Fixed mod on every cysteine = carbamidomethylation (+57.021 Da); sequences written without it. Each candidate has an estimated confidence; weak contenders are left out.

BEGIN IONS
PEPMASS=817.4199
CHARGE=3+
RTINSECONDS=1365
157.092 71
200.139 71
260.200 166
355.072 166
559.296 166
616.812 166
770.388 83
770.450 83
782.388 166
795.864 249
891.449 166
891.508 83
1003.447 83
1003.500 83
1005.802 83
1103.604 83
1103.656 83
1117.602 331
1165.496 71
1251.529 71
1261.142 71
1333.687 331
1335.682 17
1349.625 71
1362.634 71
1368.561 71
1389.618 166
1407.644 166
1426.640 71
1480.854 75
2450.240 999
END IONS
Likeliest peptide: VYRPLFIVDDDPESETKGELK (confidence 60%)
What each peak is: 260.200 = y2, 559.296 = y10++, 616.812 = y11++, 1003.500 = y9-NH3, 1103.656 = b9, 1117.602 = y10, 1333.687 = b11

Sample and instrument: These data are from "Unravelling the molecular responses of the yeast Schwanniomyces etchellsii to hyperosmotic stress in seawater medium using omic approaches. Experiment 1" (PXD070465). Schwanniomyces etchellsii was grown in freshwater-based (YPD) or seawater-based (SW-YPD) medium and sampled at different growth stages. Proteomes were compared to find molecular features behind its halotolerance. Sample details: organism: Schwanniomyces etchellsii; strain: CECT 11406; material: yeast cells. For digestion, trypsin was used. Analysis was carried out on TripleTOF 6600+.